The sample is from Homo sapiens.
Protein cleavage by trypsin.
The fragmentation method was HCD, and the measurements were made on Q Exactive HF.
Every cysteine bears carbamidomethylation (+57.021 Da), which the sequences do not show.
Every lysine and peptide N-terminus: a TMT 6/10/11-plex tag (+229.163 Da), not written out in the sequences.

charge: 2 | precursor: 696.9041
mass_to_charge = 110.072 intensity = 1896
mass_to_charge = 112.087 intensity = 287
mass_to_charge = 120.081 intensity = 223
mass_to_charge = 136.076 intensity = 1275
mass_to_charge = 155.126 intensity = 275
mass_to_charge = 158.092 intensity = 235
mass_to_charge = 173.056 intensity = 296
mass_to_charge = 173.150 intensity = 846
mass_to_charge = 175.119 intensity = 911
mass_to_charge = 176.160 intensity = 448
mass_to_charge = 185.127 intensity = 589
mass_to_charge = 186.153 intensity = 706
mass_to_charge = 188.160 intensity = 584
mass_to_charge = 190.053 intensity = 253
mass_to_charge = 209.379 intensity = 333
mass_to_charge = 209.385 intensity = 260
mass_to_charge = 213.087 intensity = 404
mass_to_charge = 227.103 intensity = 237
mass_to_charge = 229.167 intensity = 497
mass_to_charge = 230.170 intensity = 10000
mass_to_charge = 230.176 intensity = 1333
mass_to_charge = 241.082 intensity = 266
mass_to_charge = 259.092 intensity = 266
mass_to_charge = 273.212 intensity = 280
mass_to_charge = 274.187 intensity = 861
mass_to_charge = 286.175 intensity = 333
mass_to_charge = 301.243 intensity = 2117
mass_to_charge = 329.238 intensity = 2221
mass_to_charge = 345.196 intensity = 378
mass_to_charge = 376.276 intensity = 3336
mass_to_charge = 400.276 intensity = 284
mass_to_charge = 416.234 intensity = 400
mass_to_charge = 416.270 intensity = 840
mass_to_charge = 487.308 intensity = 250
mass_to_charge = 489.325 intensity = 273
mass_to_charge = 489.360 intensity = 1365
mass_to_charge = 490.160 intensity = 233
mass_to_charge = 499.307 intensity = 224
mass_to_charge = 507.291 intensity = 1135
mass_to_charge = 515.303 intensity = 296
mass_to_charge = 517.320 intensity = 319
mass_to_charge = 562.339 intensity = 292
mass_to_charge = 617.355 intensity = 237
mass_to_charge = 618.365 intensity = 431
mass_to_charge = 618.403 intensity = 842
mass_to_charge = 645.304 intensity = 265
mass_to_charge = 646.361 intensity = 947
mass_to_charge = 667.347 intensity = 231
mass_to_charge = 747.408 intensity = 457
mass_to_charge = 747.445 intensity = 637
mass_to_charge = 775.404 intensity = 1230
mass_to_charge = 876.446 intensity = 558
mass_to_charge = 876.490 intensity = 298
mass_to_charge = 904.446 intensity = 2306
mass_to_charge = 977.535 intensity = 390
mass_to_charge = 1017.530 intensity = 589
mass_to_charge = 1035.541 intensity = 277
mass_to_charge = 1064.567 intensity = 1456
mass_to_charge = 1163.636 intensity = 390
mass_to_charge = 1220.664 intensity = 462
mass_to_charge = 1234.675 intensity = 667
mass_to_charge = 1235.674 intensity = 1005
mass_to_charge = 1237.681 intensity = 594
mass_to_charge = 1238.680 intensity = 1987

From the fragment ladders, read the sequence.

A precursor at m/z 696.9041 with charge 2+ means a neutral mass of 1391.794 Da.

y ladder as read from the C-terminus, with water plus a proton (19.018) as the base:
y1 376.276: +357.258 = K(+229.16)
y2 489.360: +113.084 = L/I
y3 618.403: +129.043 = E
y4 747.445: +129.042 = E
y5 876.490: +129.045 = E
y6 977.535: +101.045 = T
y7 1064.567: +87.032 = S
The last y ion falls 328.23 short of MH+, which corresponds to V with the terminal +229.16

b ladder as read from the N-terminus, with a proton (1.007) as the base:
b1 329.238: +328.231 = V with the terminal +229.16
b2 416.270: +87.032 = S
b3 517.320: +101.050 = T
b4 646.361: +129.041 = E
b5 775.404: +129.043 = E
b6 904.446: +129.042 = E
b7 1017.530: +113.084 = L/I
MH+ less water exceeds the last b ion by 357.26, corresponding to K(+229.16)

Matched to VSTEEELK, 1391.791 Da calc. The masses do not tell L from I, so that choice is not read from the ladders.

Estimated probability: 99%
Ion assignments:
mz,ion
230.17,whole tag
301.24,a1+
329.24,b1+
376.28,y1+
416.27,b2+
489.33,a3+
489.36,y2+
499.31,b3-H2O+
517.32,b3+
618.37,a4+
618.40,y3+
646.36,b4+
747.41,a5+
747.45,y4+
775.40,b5+
876.45,a6+
876.49,y5+
904.45,b6+
977.54,y6+
1017.53,b7+
1064.57,y7+